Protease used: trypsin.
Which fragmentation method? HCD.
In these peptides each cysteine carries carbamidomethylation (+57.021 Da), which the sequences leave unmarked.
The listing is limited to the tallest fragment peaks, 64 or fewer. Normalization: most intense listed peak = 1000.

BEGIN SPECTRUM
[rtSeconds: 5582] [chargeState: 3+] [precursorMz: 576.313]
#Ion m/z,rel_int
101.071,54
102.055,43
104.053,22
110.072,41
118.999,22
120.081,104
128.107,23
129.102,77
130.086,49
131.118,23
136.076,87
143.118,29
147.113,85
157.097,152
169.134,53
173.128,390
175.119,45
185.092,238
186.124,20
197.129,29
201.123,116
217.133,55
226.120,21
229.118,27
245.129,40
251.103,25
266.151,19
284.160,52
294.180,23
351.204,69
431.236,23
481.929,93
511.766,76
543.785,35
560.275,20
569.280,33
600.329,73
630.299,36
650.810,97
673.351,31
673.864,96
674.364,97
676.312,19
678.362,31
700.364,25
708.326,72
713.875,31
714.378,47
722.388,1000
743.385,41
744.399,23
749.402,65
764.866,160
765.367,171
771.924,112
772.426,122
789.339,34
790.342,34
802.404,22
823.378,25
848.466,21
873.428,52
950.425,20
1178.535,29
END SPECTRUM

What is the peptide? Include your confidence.
SPVPFLGREALEQQR, probability 99%

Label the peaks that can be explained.
175.12	y1
431.24	y3
560.28	y4
744.40	y6
543.79	y9++
600.33	y10++
673.86	y11++
722.39	y12++
481.93	y12+++
771.92	y13++
185.09	b2
284.16	b3
713.88	y12-NH3++
266.15	b3-H2O
157.10	a2
169.13	int(PV-CO)
197.13	int(PV)
217.13	int(PF-CO)
245.13	int(PF)
294.18	int(PVP)
101.07	imm(Q)
102.06	imm(E)
120.08	imm(F)
674.36	y11++ iso1
714.38	y12-NH3++ iso1
772.43	y13++ iso1